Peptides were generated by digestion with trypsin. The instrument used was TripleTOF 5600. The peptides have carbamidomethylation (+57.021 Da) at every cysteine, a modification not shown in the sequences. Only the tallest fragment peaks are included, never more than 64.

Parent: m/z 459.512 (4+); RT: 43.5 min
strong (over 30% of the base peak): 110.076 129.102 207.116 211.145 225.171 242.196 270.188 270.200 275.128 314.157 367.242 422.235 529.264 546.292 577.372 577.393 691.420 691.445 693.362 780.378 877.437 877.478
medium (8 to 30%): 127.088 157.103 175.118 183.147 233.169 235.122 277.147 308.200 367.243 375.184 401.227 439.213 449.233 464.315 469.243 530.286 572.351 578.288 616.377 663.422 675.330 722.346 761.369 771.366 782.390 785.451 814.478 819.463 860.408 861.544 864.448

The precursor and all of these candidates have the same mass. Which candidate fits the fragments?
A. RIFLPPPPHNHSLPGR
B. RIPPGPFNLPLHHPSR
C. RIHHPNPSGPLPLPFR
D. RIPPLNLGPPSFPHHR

D = RIPPLNLGPPSFPHHR.

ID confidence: 99%
Fragment ions:
877.437,y7
546.292,y4
270.188,b2
691.420,b6
780.378,y6
422.235,int PPLN
693.362,y5
577.372,b5
242.196,a2
529.264,y4-NH3
663.422,a6
127.088,b2-NH3++
175.118,y1
367.243,b3
860.408,y7-NH3
861.544,b8
449.233,y3